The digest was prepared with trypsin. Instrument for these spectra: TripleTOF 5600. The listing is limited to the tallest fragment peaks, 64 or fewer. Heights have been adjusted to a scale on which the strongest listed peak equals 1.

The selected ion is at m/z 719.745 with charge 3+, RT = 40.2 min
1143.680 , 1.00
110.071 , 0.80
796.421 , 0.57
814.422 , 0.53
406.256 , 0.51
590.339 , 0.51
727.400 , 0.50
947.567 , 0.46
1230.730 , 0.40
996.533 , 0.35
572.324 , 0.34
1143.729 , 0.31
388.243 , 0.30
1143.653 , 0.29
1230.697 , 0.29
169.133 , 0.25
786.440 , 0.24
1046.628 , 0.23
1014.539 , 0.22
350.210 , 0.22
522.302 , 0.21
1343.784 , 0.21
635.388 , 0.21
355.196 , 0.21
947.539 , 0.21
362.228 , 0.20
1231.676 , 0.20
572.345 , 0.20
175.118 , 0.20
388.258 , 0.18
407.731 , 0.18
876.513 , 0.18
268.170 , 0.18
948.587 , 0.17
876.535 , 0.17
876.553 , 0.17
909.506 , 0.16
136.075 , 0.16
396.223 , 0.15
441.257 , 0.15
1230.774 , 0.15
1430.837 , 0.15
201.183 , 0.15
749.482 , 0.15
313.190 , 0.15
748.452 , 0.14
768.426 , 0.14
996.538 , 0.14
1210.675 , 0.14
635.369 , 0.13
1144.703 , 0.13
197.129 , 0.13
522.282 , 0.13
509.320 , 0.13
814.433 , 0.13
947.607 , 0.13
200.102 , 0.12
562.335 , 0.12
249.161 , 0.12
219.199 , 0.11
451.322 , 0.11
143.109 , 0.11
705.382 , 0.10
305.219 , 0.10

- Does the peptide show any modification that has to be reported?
  Yes: an iTRAQ 8-plex tag on the N-terminus.

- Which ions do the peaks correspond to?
  110.071 [imm. H], 136.075 [imm. Y], 169.133 [internal PV-CO], 175.118 [y1], 197.129 [internal PV], 200.102 [internal AQ], 355.196 [b4-H2O^2+], 396.223 [internal PVAQ], 406.256 [b1], 522.302 [y4], 572.324 [b3-H2O], 572.345 [y10^2+], 590.339 [b3], 635.388 [y5], 705.382 [b11^2+], 727.400 [b4], 786.440 [a5], 796.421 [b5-H2O], 814.433 [b5], 876.535 [y7], 909.506 [b6-H2O], 947.539 [b15-H2O^2+], 947.567 [y8], 996.538 [b7-H2O], 1014.539 [b7], 1046.628 [y9], 1143.680 [y10], 1210.675 [b9], 1230.730 [y11], 1343.784 [y12], 1430.837 [y13]

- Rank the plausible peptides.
  (itraq8)-TPSHSISPVAQLIYIAR
Chance of being right: 99%
Also possible: none close

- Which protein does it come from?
  Cupin type-1 domain-containing protein (Ahy_A03g010686, A0A445DN63), residues 297 to 313; the same sequence is also encoded elsewhere (other genes: 1).

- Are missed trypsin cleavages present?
  No site was missed.

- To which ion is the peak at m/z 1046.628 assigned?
  m/z 1046.628 = y9; the last 9 residues (VAQLIYIAR), charge 1+.

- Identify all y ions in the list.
  y1, y4, y5, y7, y8, y9, y10, y11, y12 and y13.